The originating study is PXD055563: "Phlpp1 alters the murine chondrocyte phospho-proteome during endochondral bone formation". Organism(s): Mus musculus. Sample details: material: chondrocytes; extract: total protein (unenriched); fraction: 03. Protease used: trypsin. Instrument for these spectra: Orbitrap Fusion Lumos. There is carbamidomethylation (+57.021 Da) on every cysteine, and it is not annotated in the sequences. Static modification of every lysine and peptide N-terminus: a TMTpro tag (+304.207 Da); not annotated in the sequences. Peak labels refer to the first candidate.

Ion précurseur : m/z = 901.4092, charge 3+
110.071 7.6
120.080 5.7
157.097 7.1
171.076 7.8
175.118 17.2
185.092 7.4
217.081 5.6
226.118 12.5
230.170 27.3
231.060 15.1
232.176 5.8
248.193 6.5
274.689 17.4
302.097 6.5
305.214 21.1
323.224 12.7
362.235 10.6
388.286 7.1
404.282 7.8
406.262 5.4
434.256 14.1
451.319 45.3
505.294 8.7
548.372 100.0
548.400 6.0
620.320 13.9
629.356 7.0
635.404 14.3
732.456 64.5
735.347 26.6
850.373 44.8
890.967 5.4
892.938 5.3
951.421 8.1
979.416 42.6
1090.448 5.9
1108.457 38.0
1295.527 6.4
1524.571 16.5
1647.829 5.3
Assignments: {"451.319": "y(1) +K", "548.372": "y(2) +P", "274.689": "y(2)++", "635.404": "y(3) +S", "732.456": "y(4) +P", "434.256": "b(1) +E", "505.294": "b(2) +A", "620.320": "b(3) +D", "735.347": "b(4) +D", "850.373": "b(5) +D", "979.416": "b(6) +E", "1108.457": "b(7) +E", "1524.571": "b(11)", "1090.448": "b(7)-H2O", "406.262": "a(1)", "951.421": "a(6)", "157.097": "internal PS-CO", "185.092": "internal PS", "217.081": "internal SE", "231.060": "internal DD", "302.097": "internal ADD", "305.214": "tag ion"}
Peptide: EADDDEEADDDVSEMPSPK
Reliability: almost certain, 99%
Modified residues: only the fixed ones | Species: Mus musculus | Neutral mass: 2701.206 Da | Stretches of unproven order: A8-D11, V12-M15